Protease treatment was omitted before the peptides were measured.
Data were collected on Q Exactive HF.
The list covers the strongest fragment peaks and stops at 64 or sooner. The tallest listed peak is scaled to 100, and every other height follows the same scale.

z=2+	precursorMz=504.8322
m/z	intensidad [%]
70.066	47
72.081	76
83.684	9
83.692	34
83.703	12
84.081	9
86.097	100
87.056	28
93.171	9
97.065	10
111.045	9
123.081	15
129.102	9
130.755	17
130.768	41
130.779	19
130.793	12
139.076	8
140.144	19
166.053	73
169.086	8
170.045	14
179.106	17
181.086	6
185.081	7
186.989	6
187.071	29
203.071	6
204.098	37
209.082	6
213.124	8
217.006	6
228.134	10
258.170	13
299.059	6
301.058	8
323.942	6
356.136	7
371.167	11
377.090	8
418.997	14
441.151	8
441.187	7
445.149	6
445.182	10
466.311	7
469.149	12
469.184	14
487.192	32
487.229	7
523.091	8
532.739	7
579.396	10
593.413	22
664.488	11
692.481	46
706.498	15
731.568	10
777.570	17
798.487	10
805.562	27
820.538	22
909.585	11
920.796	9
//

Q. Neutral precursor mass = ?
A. First m/z − 1.00728, then × 2: 1007.650 Da.

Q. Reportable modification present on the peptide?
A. Negative.

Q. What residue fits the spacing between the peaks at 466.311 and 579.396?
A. The gap comes to 113.085. The residue that fits is leucine or isoleucine (L/I), residue mass 113.084.

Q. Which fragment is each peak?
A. 70.07 = P immonium | 72.08 = V immonium | 86.10 = L/I immonium | 87.06 = N immonium | 187.07 = y2-NH3 | 204.10 = y2 | 466.31 = b4 | 579.40 = b5 | 593.41 = internal PIRLI | 664.49 = a6 | 692.48 = b6 | 706.50 = internal PIRLII | 777.57 = a7 | 805.56 = b7 | 909.59 = y8

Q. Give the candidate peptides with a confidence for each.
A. VPIRLIINA
Confidence: firm, 99%

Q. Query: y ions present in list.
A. y2 and y8.